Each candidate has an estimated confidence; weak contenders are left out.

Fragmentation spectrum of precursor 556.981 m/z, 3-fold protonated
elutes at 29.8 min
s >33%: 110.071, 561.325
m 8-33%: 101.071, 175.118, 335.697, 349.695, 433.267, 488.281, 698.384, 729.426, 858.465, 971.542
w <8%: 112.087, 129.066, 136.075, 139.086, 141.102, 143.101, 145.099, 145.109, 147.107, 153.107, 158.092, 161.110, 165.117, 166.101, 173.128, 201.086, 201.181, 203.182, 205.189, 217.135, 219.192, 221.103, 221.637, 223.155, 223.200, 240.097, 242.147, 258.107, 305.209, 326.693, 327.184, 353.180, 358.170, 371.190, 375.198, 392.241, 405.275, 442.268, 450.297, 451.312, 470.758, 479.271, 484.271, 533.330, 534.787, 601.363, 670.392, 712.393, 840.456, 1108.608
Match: [iTRAQ8plex]-QQHIEQLLAER - 99%
Mods: an iTRAQ 8-plex tag on the N-terminus; Theoretical neutral mass: 1667.9262 Da; Intensity explained: 74%; Observed mass: 1667.921 Da
Peak identities: 110.071 is imm. H, 561.325 is b2, 858.465 is y7, 433.267 is b1, 349.695 is b3++, 175.118 is y1, 101.071 is imm. Q, 971.542 is y8, 729.426 is y6, 488.281 is y4, 698.384 is b3, 601.363 is y5, 533.330 is a2, 305.209 is cleaved tag, 534.787 is b6++, 371.190 is int(IEQ), 840.456 is y7-H2O, 375.198 is y3, 405.275 is a1, 470.758 is b5++, 353.180 is int(IEQ-H2O), 258.107 is int(EQ), 158.092 is y1-NH3, 1108.608 is y9, 242.147 is int(QL), 670.392 is a3, 112.087 is imm. R-NH3, 201.086 is int(AE), 358.170 is y3-NH3, 712.393 is y6-NH3, 484.271 is int(IEQL), 240.097 is int(EQ-H2O)

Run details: The protease used was trypsin. Run on Q Exactive.